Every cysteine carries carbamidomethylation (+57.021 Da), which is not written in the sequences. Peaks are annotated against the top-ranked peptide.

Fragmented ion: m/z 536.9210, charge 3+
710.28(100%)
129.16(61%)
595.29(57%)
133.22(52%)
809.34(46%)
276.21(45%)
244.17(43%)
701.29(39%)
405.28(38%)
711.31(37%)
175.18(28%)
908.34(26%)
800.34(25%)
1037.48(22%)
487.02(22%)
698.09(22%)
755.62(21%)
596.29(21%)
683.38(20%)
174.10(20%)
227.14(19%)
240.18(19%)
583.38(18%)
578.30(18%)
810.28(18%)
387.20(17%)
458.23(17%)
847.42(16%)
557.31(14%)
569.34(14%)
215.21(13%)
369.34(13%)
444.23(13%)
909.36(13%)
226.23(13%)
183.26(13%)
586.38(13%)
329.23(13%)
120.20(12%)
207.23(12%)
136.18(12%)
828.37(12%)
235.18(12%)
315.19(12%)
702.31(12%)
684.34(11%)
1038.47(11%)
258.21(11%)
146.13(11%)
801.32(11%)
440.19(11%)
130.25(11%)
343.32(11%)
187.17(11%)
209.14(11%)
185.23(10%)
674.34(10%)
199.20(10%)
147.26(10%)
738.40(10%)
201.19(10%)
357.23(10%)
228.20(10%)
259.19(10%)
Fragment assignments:
y5: 710.28
y4: 595.29
y6: 809.34
y2: 276.21
b2: 244.17
b6: 701.29
y3 or y6++: 405.28
y5 isotope: 711.31
y1: 175.18
b7: 800.34
y8: 1037.48
y4 isotope: 596.29
y11++: 683.38
y9++: 583.38
y4-NH3: 578.30
y6 isotope: 810.28
y3-H2O: 387.20
b4: 444.23
b3: 315.19
b6 isotope: 702.31
y8 isotope: 1038.47
b7 isotope: 801.32
Top candidate: DQAEKEVVDW(+3.99)ETR
Confidence: probable, 90%
Elemental formula: C67H105N19O27; Monoisotopic mass: 1607.7427 Da; Explained intensity: 50%; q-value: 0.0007

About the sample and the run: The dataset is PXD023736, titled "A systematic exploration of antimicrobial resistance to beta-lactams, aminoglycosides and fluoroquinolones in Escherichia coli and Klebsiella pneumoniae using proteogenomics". organism=Escherichia coli. Recorded for this sample: material: cell pellet; medium: Mueller-Hinton II broth; time: overnight culture. Proteins were cut into peptides with trypsin. Mass spectrometer: Orbitrap Fusion Lumos. Fragmentation method: HCD. Expect fragment mass errors of up to 0.5 m/z.